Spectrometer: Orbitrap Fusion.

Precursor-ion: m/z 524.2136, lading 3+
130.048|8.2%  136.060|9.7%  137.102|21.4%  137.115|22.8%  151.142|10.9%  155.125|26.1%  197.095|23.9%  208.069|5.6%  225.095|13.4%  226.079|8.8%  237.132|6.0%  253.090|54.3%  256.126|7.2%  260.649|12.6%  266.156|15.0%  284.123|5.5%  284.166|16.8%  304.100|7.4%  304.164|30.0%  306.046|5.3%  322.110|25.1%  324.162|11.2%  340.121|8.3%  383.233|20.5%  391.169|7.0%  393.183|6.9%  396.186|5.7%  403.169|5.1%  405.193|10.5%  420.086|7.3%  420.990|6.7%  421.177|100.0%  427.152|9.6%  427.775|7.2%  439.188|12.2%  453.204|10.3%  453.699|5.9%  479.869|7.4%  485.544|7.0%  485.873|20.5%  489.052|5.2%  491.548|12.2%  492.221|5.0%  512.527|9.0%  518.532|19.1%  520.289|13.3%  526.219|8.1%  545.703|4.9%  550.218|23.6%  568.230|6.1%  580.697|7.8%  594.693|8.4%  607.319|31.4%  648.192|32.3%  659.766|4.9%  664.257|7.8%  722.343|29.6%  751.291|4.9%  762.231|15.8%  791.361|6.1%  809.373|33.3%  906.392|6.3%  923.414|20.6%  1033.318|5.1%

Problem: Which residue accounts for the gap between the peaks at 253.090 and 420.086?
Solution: The gap equals 166.996 and corresponds to serine (S) with phosphorylation, which has a residue mass of 166.998.

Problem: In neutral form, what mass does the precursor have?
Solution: The neutral mass is 1569.619 Da, from (m/z − 1.00728) × 3.

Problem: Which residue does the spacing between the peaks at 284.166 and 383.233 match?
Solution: The gap equals 99.067 and corresponds to valine (V), which has a residue mass of 99.068.

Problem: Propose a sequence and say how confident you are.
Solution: HDS(ph)VENSDSHVEK(+8) [90%]; HDSVENS(ph)DSHVEK(+8) [10%]
The fragments leave the site open.

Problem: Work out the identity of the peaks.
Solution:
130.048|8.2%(none)  136.060|9.7%(none)  137.102|21.4%(none)  137.115|22.8%(y1-H2O)  151.142|10.9%(none)  155.125|26.1%(y1)  197.095|23.9%(none)  208.069|5.6%(none)  225.095|13.4%(a2)  226.079|8.8%(none)  237.132|6.0%(internal-HV)  253.090|54.3%(b2)  256.126|7.2%(none)  260.649|12.6%(y4²⁺)  266.156|15.0%(y2-H2O)  284.123|5.5%(none)  284.166|16.8%(y2)  304.100|7.4%(none)  304.164|30.0%(y5²⁺)  306.046|5.3%(none)  322.110|25.1%(b3-H3PO4)  324.162|11.2%(internal-SHV)  340.121|8.3%(internal-DSH)  383.233|20.5%(y3)  391.169|7.0%(none)  393.183|6.9%(none)  396.186|5.7%(y7-H2O²⁺)  403.169|5.1%(none)  405.193|10.5%(y7²⁺)  420.086|7.3%(b3)  420.990|6.7%(none)  421.177|100.0%(b4-H3PO4)  427.152|9.6%(internal-SDSH)  427.775|7.2%(none)  439.188|12.2%(internal-DSHV)  453.204|10.3%(y8-H2O²⁺)  453.699|5.9%(y8-NH3²⁺)  479.869|7.4%(none)  485.544|7.0%(none)  485.873|20.5%(none)  489.052|5.2%(none)  491.548|12.2%(precursor-H3PO4³⁺)  492.221|5.0%(none)  512.527|9.0%(none)  518.532|19.1%(precursor-NH3³⁺)  520.289|13.3%(y4)  526.219|8.1%(none)  545.703|4.9%(b10-H3PO4²⁺)  550.218|23.6%(b5-H3PO4)  568.230|6.1%(none)  580.697|7.8%(none)  594.693|8.4%(b10²⁺)  607.319|31.4%(y5)  648.192|32.3%(b5)  659.766|4.9%(y11²⁺)  664.257|7.8%(b6-H3PO4)  722.343|29.6%(y6)  751.291|4.9%(b7-H3PO4)  762.231|15.8%(b6)  791.361|6.1%(y7-H2O)  809.373|33.3%(y7)  906.392|6.3%(y8-NH3)  923.414|20.6%(y8)  1033.318|5.1%(b9-H2O)

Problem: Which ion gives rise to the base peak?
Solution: The annotation at m/z 421.177 is b4-H3PO4, which stands for the first 4 residues (HDSV), charge 1+ after loss of phosphoric acid.

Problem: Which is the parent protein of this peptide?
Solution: Ubiquitin carboxyl-terminal hydrolase 42 (USP42, Q9H9J4), residues 1164 to 1176.

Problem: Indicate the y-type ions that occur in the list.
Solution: y1, y2, y3, y4, y5, y6, y7, y8 and y11.